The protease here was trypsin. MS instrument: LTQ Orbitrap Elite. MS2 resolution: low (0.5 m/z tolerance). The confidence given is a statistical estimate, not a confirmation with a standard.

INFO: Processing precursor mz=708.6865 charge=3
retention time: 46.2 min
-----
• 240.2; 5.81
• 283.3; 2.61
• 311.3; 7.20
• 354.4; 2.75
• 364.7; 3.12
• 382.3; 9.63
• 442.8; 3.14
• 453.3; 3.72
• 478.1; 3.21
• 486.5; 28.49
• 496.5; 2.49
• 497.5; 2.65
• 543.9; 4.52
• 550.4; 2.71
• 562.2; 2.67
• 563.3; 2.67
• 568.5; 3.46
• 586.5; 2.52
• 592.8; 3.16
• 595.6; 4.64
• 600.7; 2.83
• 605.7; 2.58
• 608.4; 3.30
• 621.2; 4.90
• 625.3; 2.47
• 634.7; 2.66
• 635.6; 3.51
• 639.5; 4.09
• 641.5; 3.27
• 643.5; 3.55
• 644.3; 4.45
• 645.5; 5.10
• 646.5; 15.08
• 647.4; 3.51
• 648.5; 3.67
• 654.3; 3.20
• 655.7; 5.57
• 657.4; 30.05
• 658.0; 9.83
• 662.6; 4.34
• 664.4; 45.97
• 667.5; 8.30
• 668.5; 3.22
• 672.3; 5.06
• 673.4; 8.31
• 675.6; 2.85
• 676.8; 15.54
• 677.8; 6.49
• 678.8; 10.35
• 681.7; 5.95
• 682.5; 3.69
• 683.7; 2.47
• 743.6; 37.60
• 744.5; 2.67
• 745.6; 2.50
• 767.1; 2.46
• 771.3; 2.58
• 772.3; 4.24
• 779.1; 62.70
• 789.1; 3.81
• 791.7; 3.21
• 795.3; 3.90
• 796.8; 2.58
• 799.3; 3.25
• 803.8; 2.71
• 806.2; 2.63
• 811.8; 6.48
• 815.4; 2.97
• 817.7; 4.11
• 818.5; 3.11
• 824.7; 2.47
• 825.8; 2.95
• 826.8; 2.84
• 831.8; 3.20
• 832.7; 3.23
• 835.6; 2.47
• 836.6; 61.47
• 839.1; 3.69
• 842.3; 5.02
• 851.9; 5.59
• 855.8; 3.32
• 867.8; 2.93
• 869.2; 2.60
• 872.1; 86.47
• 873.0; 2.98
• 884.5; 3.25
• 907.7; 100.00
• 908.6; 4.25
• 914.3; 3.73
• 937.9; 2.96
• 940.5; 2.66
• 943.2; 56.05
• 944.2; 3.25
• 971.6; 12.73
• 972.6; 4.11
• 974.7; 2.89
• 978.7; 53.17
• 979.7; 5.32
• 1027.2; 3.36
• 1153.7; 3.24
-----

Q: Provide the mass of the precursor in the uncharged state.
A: The m/z less the proton mass (1.00728), all multiplied by 3, is 2123.038 Da.

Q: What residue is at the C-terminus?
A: That is arginine (R).

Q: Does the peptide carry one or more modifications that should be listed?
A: The answer is no.

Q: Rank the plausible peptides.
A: APAAAADAGDVQDPERFPGLR
How sure: firm

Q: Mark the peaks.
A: 240.2 is b3, 311.3 is b4, 382.3 is b5, 453.3 is b6, 486.5 is y8 2+, 639.5 is b8, 657.4 is y11 2+, 743.6 is y13 2+, 779.1 is y14 2+, 836.6 is y15 2+, 872.1 is y16 2+, 907.7 is y17 2+, 943.2 is y18 2+, 971.6 is y8, 972.6 is y8 isotope, 978.7 is y19 2+

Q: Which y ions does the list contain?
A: y8, y11, y13, y14, y15, y16, y17, y18 and y19.